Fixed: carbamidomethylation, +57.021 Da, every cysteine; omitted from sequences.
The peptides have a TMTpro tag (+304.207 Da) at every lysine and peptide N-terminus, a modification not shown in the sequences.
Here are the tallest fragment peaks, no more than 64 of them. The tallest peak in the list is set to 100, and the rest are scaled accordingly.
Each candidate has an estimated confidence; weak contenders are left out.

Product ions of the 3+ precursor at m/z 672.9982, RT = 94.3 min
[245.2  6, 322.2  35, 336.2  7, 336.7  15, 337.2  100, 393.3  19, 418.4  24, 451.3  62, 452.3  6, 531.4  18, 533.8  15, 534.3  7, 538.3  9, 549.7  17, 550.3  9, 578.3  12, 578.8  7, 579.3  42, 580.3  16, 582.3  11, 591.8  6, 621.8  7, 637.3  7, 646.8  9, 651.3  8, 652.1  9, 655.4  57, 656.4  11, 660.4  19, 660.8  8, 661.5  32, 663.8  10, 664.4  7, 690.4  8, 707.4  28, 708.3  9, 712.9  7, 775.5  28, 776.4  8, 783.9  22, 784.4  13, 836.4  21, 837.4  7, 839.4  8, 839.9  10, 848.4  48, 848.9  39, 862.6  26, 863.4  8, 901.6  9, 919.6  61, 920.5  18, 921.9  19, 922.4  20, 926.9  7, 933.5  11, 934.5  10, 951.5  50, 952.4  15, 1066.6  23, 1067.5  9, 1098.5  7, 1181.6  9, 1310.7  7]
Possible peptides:
* ILEDSGFDEQQEFR	high, 99%
Intensity explained: 63%
Peak annotations: 322.2 (y2+); 418.4 (b1+); 451.3 (y3+); 452.3 (y3+ 13C); 531.4 (b2+); 533.8 (b7++); 549.7 (y8++); 578.3 (y9++); 579.3 (y4+); 580.3 (y4+ 13C); 582.3 (b8-H2O++); 621.8 (y10++); 646.8 (b9-H2O++); 660.4 (b3+); 690.4 (y5-NH3+); 707.4 (y5+); 708.3 (y5+ 13C); 775.5 (b4+); 776.4 (b4+ 13C); 783.9 (b11++); 836.4 (y6+); 837.4 (y6+ 13C); 839.4 (b12-H2O++); 848.4 (b12++); 862.6 (b5+); 863.4 (b5+ 13C); 901.6 (b6-H2O+); 919.6 (b6+); 920.5 (b6+ 13C); 921.9 (b13++); 933.5 (y7-H2O+); 951.5 (y7+); 952.4 (y7+ 13C); 1066.6 (b7+); 1067.5 (b7+ 13C); 1098.5 (y8+); 1181.6 (b8+); 1310.7 (b9+)

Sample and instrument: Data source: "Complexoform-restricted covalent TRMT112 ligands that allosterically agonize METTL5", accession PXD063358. In terms of species, the sample is from Homo sapiens. Sample conditions: strain: Ramos; material: cells; extract: streptavidin enrichment of probe-labelled proteins (protein-directed ABPP); method: TMT multiplex, MS3, Orbitrap; multiplexed conditions: DMSO or competitors FWG-1A, FWG-1B, FWG-2A, FWG-2B (50 µM, 3 h) followed by alkyne probes FWG-3A, FWG-3B, FWG-4A, FWG-4B (10 µM, 1 h); fraction: 03. Proteolysis: trypsin. Which fragmentation method? CID. The fragment scans are low resolution (about ±0.5 m/z).